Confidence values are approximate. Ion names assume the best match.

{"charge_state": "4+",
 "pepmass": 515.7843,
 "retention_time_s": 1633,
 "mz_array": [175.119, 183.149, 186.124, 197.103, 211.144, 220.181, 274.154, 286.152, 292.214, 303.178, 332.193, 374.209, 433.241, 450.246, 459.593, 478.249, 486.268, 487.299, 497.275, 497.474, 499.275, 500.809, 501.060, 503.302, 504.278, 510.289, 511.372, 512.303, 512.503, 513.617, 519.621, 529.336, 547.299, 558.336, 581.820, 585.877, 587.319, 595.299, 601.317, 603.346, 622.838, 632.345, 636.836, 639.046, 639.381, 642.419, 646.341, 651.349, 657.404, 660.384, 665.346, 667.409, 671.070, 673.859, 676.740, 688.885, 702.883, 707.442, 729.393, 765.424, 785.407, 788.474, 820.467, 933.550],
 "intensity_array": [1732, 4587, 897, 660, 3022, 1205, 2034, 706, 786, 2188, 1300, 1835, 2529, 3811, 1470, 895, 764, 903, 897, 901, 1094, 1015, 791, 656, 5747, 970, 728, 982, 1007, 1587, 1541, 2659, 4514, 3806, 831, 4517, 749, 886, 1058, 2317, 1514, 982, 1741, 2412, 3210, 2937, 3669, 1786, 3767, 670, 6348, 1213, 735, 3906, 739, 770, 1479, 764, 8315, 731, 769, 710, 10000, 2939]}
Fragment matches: 197.103 [b2-NH3], 332.193 [y3], 433.241 [y4], 478.249 [b8^2+], 486.268 [y5-H2O], 504.278 [y5], 519.621 [b14^3+], 595.299 [b5], 601.317 [b10^2+], 603.346 [y6], 636.836 [b11^2+], 665.346 [b12^2+], 729.393 [b13^2+]
Peptide call: GRFYAFGRVFAGKVATGQK - 99%
Elemental formula: C96H146N28O23 | Calculated mass: 2059.1116 Da | Bonds covered: 9 of 18 | Protein match: Eukaryotic translation elongation factor 2 (eEF2, P13060) | Species: Drosophila melanogaster

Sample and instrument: The sample originates from Drosophila melanogaster. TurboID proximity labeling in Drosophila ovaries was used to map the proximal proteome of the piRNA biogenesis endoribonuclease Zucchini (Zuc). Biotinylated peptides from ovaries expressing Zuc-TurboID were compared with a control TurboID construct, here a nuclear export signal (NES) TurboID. Ovaries lysed in SDS, acetone precipitated, urea denatured, reduced, alkylated, trypsin digested; biotinylated peptides enriched on streptavidin beads and eluted with acetonitrile/TFA; label-free LC-MS/MS on Orbitrap Eclipse. The sample: material: ovary; extract: streptavidin-enriched biotinylated peptides. Digestion enzyme: trypsin. These are HCD spectra acquired on Orbitrap Eclipse.